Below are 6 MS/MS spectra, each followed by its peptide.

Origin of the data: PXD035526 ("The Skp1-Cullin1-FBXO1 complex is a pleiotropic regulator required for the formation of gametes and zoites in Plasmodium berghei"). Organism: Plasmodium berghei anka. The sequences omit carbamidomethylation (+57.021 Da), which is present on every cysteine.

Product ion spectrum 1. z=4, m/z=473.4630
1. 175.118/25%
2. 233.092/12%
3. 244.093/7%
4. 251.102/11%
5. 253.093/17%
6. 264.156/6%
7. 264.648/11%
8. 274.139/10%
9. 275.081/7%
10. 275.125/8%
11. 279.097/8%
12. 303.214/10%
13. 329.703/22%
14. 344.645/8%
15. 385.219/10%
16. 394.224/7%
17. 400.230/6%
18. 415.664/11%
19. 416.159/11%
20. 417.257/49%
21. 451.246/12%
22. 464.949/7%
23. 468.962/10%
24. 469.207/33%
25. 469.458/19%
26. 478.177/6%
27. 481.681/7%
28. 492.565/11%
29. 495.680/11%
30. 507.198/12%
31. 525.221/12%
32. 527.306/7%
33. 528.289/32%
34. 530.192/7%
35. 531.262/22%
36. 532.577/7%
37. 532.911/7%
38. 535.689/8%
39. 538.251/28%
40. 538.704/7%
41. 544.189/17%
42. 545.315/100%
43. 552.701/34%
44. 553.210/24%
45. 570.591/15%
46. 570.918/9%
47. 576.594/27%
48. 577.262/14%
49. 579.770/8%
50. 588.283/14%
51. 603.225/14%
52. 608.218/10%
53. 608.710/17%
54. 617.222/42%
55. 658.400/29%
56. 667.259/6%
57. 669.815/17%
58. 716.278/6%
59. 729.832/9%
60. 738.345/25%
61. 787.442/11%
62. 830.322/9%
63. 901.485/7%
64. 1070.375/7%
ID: YDHHYNCNEIQNKR 99%
Elemental formula: C79H115N27O26S; Precursor mass error: +0.1 ppm; Order not shown by the fragments: none
Peak assignments:
1. 175.118/25% y(1)+
2. 233.092/12% unknown
3. 244.093/7% int. NE
4. 251.102/11% a(2)+
5. 253.093/17% int. DH
6. 264.156/6% unknown
7. 264.648/11% y(4)-NH3++
8. 274.139/10% unknown
9. 275.081/7% int. NC
10. 275.125/8% int. HH
11. 279.097/8% b(2)+
12. 303.214/10% y(2)+
13. 329.703/22% y(5)++
14. 344.645/8% unknown
15. 385.219/10% y(6)-H2O++
16. 394.224/7% y(6)++
17. 400.230/6% y(3)-NH3+
18. 415.664/11% b(6)++
19. 416.159/11% b(3)+
20. 417.257/49% y(3)+
21. 451.246/12% y(7)++
22. 464.949/7% unknown
23. 468.962/10% precursor-H2O++++
24. 469.207/33% precursor-NH3++++
25. 469.458/19% precursor-NH3++++ iso1
26. 478.177/6% unknown
27. 481.681/7% unknown
28. 492.565/11% y(11)+++
29. 495.680/11% b(7)++
30. 507.198/12% unknown
31. 525.221/12% a(4)+
32. 527.306/7% y(4)-H2O+
33. 528.289/32% y(4)-NH3+
34. 530.192/7% unknown
35. 531.262/22% y(8)++
36. 532.577/7% unknown
37. 532.911/7% unknown
38. 535.689/8% unknown
39. 538.251/28% y(12)+++
40. 538.704/7% unknown
41. 544.189/17% b(8)-NH3++
42. 545.315/100% y(4)+
43. 552.701/34% b(8)++
44. 553.210/24% b(4)+
45. 570.591/15% unknown
46. 570.918/9% unknown
47. 576.594/27% y(13)+++
48. 577.262/14% unknown
49. 579.770/8% y(9)-NH3++
50. 588.283/14% y(9)++
51. 603.225/14% unknown
52. 608.218/10% b(9)-H2O++
53. 608.710/17% b(9)-NH3++
54. 617.222/42% b(9)++
55. 658.400/29% y(5)+
56. 667.259/6% unknown
57. 669.815/17% y(10)++
58. 716.278/6% b(5)+
59. 729.832/9% y(11)-NH3++
60. 738.345/25% y(11)++
61. 787.442/11% y(6)+
62. 830.322/9% b(6)+
63. 901.485/7% y(7)+
64. 1070.375/7% unknown

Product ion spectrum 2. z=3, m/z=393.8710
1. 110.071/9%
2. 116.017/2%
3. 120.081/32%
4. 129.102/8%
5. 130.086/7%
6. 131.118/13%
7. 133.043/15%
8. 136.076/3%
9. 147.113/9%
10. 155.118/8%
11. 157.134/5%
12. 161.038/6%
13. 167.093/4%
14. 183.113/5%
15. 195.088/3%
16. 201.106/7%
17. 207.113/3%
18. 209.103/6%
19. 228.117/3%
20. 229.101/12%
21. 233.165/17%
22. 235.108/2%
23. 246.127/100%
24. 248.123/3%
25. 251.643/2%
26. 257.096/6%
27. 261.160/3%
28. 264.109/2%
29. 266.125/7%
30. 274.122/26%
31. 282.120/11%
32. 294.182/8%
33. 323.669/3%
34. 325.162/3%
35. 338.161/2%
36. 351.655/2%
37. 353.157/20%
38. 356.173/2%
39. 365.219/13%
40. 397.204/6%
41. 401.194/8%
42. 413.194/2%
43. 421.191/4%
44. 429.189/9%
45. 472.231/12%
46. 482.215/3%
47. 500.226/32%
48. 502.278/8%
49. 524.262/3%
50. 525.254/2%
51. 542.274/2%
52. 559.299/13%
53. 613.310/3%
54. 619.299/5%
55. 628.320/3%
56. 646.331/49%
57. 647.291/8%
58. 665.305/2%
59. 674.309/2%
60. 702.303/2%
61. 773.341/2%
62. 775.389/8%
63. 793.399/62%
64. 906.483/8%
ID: ICLFSGHAFK 99%
Elemental formula: C55H82N14O13S; Precursor mass error: +0.4 ppm; Order not shown by the fragments: none
Peak assignments:
1. 110.071/9% imm H
2. 116.017/2% unknown
3. 120.081/32% imm F
4. 129.102/8% y(1)-H2O+
5. 130.086/7% y(1)-NH3+
6. 131.118/13% unknown
7. 133.043/15% imm C(cam)
8. 136.076/3% unknown
9. 147.113/9% y(1)+
10. 155.118/8% unknown
11. 157.134/5% unknown
12. 161.038/6% unknown
13. 167.093/4% int. GH-CO
14. 183.113/5% y(3)++
15. 195.088/3% int. GH
16. 201.106/7% unknown
17. 207.113/3% int. FS-CO
18. 209.103/6% int. HA
19. 228.117/3% unknown
20. 229.101/12% unknown
21. 233.165/17% int. LF-CO
22. 235.108/2% int. FS
23. 246.127/100% a(2)+
24. 248.123/3% unknown
25. 251.643/2% y(4)++
26. 257.096/6% unknown
27. 261.160/3% int. LF
28. 264.109/2% int. SGH-H2O
29. 266.125/7% int. GHA
30. 274.122/26% b(2)+
31. 282.120/11% int. SGH
32. 294.182/8% y(2)+
33. 323.669/3% y(6)++
34. 325.162/3% unknown
35. 338.161/2% unknown
36. 351.655/2% unknown
37. 353.157/20% int. SGHA
38. 356.173/2% y(9)+++
39. 365.219/13% y(3)+
40. 397.204/6% y(7)++
41. 401.194/8% unknown
42. 413.194/2% int. GHAF
43. 421.191/4% int. CLF
44. 429.189/9% int. FSGH
45. 472.231/12% unknown
46. 482.215/3% unknown
47. 500.226/32% unknown
48. 502.278/8% y(4)+
49. 524.262/3% unknown
50. 525.254/2% unknown
51. 542.274/2% y(5)-NH3+
52. 559.299/13% y(5)+
53. 613.310/3% unknown
54. 619.299/5% unknown
55. 628.320/3% y(6)-H2O+
56. 646.331/49% y(6)+
57. 647.291/8% unknown
58. 665.305/2% unknown
59. 674.309/2% unknown
60. 702.303/2% unknown
61. 773.341/2% unknown
62. 775.389/8% y(7)-H2O+
63. 793.399/62% y(7)+
64. 906.483/8% y(8)+

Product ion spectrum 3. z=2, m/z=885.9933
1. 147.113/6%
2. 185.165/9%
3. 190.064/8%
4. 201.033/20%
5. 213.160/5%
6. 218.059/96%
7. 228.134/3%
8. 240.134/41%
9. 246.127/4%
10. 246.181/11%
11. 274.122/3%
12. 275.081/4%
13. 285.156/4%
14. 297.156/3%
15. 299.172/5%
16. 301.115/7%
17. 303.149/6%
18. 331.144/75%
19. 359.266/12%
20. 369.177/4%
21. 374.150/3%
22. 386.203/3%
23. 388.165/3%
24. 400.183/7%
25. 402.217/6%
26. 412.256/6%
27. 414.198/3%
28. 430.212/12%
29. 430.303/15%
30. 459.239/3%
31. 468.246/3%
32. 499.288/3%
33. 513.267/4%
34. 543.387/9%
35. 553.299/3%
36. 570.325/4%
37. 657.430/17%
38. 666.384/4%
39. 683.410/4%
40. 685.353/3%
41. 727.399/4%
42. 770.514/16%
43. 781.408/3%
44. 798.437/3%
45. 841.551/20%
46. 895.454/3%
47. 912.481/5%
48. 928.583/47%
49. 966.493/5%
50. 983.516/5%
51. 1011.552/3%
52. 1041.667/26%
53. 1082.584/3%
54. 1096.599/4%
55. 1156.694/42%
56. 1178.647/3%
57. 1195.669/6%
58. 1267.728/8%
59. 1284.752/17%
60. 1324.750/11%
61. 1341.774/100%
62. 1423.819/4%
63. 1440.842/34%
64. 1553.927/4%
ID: GCIVGQDLSALNLALVK 99%
Elemental formula: C77H135N21O24S; Precursor mass error: +0.6 ppm; Order not shown by the fragments: G1-C2
Peak assignments:
1. 147.113/6% y(1)+
2. 185.165/9% int. IV-CO
3. 190.064/8% a(2)+
4. 201.033/20% unknown
5. 213.160/5% int. IV
6. 218.059/96% b(2)+
7. 228.134/3% int. LN
8. 240.134/41% unknown
9. 246.127/4% int. CI-CO
10. 246.181/11% y(2)+
11. 274.122/3% int. CI
12. 275.081/4% unknown
13. 285.156/4% int. VGQ
14. 297.156/3% unknown
15. 299.172/5% int. ALN
16. 301.115/7% int. GQD
17. 303.149/6% a(3)+
18. 331.144/75% b(3)+
19. 359.266/12% y(3)+
20. 369.177/4% unknown
21. 374.150/3% unknown
22. 386.203/3% int. SALN
23. 388.165/3% unknown
24. 400.183/7% int. VGQD
25. 402.217/6% a(4)+
26. 412.256/6% int. ALNL
27. 414.198/3% int. GQDL
28. 430.212/12% b(4)+
29. 430.303/15% y(4)+
30. 459.239/3% unknown
31. 468.246/3% unknown
32. 499.288/3% unknown
33. 513.267/4% unknown
34. 543.387/9% y(5)+
35. 553.299/3% unknown
36. 570.325/4% unknown
37. 657.430/17% y(6)+
38. 666.384/4% unknown
39. 683.410/4% unknown
40. 685.353/3% unknown
41. 727.399/4% unknown
42. 770.514/16% y(7)+
43. 781.408/3% unknown
44. 798.437/3% unknown
45. 841.551/20% y(8)+
46. 895.454/3% unknown
47. 912.481/5% unknown
48. 928.583/47% y(9)+
49. 966.493/5% unknown
50. 983.516/5% unknown
51. 1011.552/3% unknown
52. 1041.667/26% y(10)+
53. 1082.584/3% unknown
54. 1096.599/4% unknown
55. 1156.694/42% y(11)+
56. 1178.647/3% unknown
57. 1195.669/6% unknown
58. 1267.728/8% y(12)-NH3+
59. 1284.752/17% y(12)+
60. 1324.750/11% y(13)-NH3+
61. 1341.774/100% y(13)+
62. 1423.819/4% y(14)-NH3+
63. 1440.842/34% y(14)+
64. 1553.927/4% y(15)+

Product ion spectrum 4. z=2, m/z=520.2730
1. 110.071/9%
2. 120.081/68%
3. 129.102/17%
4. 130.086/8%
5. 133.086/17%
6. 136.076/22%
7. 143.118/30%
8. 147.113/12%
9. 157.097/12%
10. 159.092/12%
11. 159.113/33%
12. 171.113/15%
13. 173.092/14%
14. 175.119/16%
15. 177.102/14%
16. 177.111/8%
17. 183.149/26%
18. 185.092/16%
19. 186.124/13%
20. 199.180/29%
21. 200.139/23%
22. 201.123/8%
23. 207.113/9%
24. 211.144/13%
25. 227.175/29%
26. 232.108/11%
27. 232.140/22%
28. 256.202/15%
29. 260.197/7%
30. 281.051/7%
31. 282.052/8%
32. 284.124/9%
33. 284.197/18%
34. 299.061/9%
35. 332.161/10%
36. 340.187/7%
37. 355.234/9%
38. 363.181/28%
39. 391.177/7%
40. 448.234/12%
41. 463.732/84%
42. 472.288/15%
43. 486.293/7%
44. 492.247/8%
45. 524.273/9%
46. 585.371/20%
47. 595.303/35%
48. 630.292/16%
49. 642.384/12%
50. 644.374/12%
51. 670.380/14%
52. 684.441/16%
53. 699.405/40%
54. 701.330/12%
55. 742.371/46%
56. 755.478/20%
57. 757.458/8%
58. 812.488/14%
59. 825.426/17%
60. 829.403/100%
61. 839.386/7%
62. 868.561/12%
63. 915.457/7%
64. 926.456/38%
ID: LPSFFLCR 99%
Elemental formula: C49H74N12O11S; Precursor mass error: -0.6 ppm; Order not shown by the fragments: L6-C7
Peak assignments:
1. 110.071/9% unknown
2. 120.081/68% imm F
3. 129.102/17% unknown
4. 130.086/8% unknown
5. 133.086/17% unknown
6. 136.076/22% unknown
7. 143.118/30% unknown
8. 147.113/12% unknown
9. 157.097/12% unknown
10. 159.092/12% unknown
11. 159.113/33% unknown
12. 171.113/15% unknown
13. 173.092/14% unknown
14. 175.119/16% y(1)+
15. 177.102/14% unknown
16. 177.111/8% unknown
17. 183.149/26% a(2)+
18. 185.092/16% unknown
19. 186.124/13% unknown
20. 199.180/29% unknown
21. 200.139/23% unknown
22. 201.123/8% unknown
23. 207.113/9% unknown
24. 211.144/13% b(2)+
25. 227.175/29% unknown
26. 232.108/11% unknown
27. 232.140/22% unknown
28. 256.202/15% unknown
29. 260.197/7% unknown
30. 281.051/7% unknown
31. 282.052/8% unknown
32. 284.124/9% unknown
33. 284.197/18% unknown
34. 299.061/9% unknown
35. 332.161/10% int. PSF
36. 340.187/7% unknown
37. 355.234/9% unknown
38. 363.181/28% unknown
39. 391.177/7% unknown
40. 448.234/12% y(3)+
41. 463.732/84% y(7)++
42. 472.288/15% unknown
43. 486.293/7% unknown
44. 492.247/8% unknown
45. 524.273/9% unknown
46. 585.371/20% unknown
47. 595.303/35% y(4)+
48. 630.292/16% unknown
49. 642.384/12% unknown
50. 644.374/12% unknown
51. 670.380/14% unknown
52. 684.441/16% unknown
53. 699.405/40% unknown
54. 701.330/12% unknown
55. 742.371/46% y(5)+
56. 755.478/20% unknown
57. 757.458/8% unknown
58. 812.488/14% unknown
59. 825.426/17% unknown
60. 829.403/100% y(6)+
61. 839.386/7% unknown
62. 868.561/12% unknown
63. 915.457/7% unknown
64. 926.456/38% y(7)+

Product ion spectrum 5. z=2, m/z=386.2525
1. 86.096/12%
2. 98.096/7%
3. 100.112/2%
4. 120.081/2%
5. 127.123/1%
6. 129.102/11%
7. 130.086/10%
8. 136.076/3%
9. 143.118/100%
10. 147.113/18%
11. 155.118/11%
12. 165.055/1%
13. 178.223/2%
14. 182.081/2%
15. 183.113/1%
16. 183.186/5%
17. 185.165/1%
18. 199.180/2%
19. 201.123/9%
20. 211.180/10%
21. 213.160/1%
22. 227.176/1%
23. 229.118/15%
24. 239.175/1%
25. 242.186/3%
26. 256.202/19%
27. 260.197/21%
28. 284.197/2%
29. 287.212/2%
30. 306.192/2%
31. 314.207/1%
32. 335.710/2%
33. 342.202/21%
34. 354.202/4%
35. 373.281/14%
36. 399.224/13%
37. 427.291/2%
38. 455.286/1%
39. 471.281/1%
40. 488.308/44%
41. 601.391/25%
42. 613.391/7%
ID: LIGN(+0.98)LLK 99%
Elemental formula: C36H66N8O10; Precursor mass error: +0.3 ppm; Order not shown by the fragments: none
Peak assignments:
1. 86.096/12% imm L/I
2. 98.096/7% unknown
3. 100.112/2% unknown
4. 120.081/2% unknown
5. 127.123/1% unknown
6. 129.102/11% y(1)-H2O+
7. 130.086/10% y(1)-NH3+
8. 136.076/3% unknown
9. 143.118/100% unknown
10. 147.113/18% y(1)+
11. 155.118/11% unknown
12. 165.055/1% unknown
13. 178.223/2% unknown
14. 182.081/2% unknown
15. 183.113/1% unknown
16. 183.186/5% unknown
17. 185.165/1% unknown
18. 199.180/2% a(2)+
19. 201.123/9% unknown
20. 211.180/10% unknown
21. 213.160/1% unknown
22. 227.176/1% b(2)+
23. 229.118/15% unknown
24. 239.175/1% unknown
25. 242.186/3% y(2)-H2O+
26. 256.202/19% a(3)+
27. 260.197/21% y(2)+
28. 284.197/2% b(3)+
29. 287.212/2% unknown
30. 306.192/2% unknown
31. 314.207/1% unknown
32. 335.710/2% unknown
33. 342.202/21% int. N(+0.98)LL
34. 354.202/4% unknown
35. 373.281/14% y(3)+
36. 399.224/13% b(4)+
37. 427.291/2% unknown
38. 455.286/1% unknown
39. 471.281/1% y(4)-NH3+
40. 488.308/44% y(4)+
41. 601.391/25% unknown
42. 613.391/7% unknown

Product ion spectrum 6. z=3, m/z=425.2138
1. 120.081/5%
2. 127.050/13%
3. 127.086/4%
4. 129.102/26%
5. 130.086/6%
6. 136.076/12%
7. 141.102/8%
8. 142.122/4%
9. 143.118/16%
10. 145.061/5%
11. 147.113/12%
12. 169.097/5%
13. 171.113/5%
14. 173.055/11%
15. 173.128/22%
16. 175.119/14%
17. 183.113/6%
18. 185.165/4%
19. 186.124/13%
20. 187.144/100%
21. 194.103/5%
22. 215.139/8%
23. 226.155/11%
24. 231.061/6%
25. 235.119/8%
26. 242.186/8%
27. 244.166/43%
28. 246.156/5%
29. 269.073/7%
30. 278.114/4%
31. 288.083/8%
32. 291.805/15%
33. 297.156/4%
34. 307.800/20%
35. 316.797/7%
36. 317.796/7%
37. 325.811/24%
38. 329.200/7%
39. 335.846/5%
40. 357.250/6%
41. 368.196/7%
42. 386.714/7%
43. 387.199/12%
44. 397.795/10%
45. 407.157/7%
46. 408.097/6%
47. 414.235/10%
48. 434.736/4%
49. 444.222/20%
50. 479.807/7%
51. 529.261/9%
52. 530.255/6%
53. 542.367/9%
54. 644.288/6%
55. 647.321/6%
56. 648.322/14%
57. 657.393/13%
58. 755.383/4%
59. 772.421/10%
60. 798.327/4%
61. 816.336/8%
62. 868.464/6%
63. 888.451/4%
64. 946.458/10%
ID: TLGDDN(+0.98)N(+0.98)GKIPK 99%
Elemental formula: C53H88N14O22; Precursor mass error: -0.1 ppm; Order not shown by the fragments: T1-L2, G3-D5, G8-K9
Peak assignments:
1. 120.081/5% unknown
2. 127.050/13% unknown
3. 127.086/4% unknown
4. 129.102/26% y(1)-H2O+
5. 130.086/6% y(1)-NH3+
6. 136.076/12% unknown
7. 141.102/8% unknown
8. 142.122/4% unknown
9. 143.118/16% unknown
10. 145.061/5% unknown
11. 147.113/12% y(1)+
12. 169.097/5% unknown
13. 171.113/5% unknown
14. 173.055/11% unknown
15. 173.128/22% unknown
16. 175.119/14% unknown
17. 183.113/6% unknown
18. 185.165/4% unknown
19. 186.124/13% unknown
20. 187.144/100% a(2)+
21. 194.103/5% unknown
22. 215.139/8% b(2)+
23. 226.155/11% y(2)-H2O+
24. 231.061/6% unknown
25. 235.119/8% unknown
26. 242.186/8% unknown
27. 244.166/43% y(2)+
28. 246.156/5% unknown
29. 269.073/7% unknown
30. 278.114/4% unknown
31. 288.083/8% int. GDD
32. 291.805/15% unknown
33. 297.156/4% unknown
34. 307.800/20% unknown
35. 316.797/7% unknown
36. 317.796/7% unknown
37. 325.811/24% unknown
38. 329.200/7% y(6)++
39. 335.846/5% unknown
40. 357.250/6% y(3)+
41. 368.196/7% unknown
42. 386.714/7% y(7)++
43. 387.199/12% unknown
44. 397.795/10% unknown
45. 407.157/7% unknown
46. 408.097/6% unknown
47. 414.235/10% int. N(+0.98)GKI
48. 434.736/4% unknown
49. 444.222/20% unknown
50. 479.807/7% unknown
51. 529.261/9% unknown
52. 530.255/6% y(10)++
53. 542.367/9% y(5)+
54. 644.288/6% unknown
55. 647.321/6% unknown
56. 648.322/14% unknown
57. 657.393/13% y(6)+
58. 755.383/4% unknown
59. 772.421/10% y(7)+
60. 798.327/4% unknown
61. 816.336/8% unknown
62. 868.464/6% unknown
63. 888.451/4% unknown
64. 946.458/10% unknown